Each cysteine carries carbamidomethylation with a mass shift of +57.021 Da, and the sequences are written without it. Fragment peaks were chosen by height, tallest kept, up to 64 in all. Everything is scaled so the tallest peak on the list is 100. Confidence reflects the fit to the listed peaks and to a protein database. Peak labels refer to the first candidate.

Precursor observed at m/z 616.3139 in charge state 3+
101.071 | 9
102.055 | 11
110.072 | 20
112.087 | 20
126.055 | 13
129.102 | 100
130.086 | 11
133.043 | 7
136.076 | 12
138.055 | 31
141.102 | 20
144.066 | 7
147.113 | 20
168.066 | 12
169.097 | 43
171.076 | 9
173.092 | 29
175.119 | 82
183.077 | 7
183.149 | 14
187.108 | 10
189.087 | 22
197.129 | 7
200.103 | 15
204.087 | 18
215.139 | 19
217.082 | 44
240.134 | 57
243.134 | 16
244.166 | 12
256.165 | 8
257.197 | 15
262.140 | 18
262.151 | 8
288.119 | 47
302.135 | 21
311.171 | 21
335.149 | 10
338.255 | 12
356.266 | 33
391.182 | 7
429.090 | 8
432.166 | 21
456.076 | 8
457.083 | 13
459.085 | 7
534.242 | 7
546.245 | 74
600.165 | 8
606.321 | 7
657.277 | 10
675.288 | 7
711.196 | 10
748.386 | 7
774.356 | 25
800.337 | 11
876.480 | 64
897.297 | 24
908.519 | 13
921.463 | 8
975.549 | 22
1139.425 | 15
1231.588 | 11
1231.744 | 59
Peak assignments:
y1 +R 175.119
y2 +S 262.151
y5 +SKE 606.321
y8 +SEV 921.463
b2 +AQ 200.103
y12-NH3 1231.588
b2-NH3 183.077
b3-NH3 311.171
imm Q 101.071
imm E 102.055
imm R-NH3 112.087
Plausible peptides:
- AQKDGVGQAASEVSKESR: strong
Chemical formula: C74H127N25O30
Precursor mass error: +1.0 ppm
Cleavages seen: 5 of 17
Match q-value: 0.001
Residues whose order the peaks leave open: A1-Q2, K3-A10, S11-V13, S14-E16

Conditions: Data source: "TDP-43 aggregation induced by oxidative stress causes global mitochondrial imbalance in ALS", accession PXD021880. Sampled organism(s): Mus musculus. The protease here was trypsin. Instrument of acquisition: Q Exactive HF. Processing: isotope clusters collapsed and converted to charge 1; other peaks left as measured.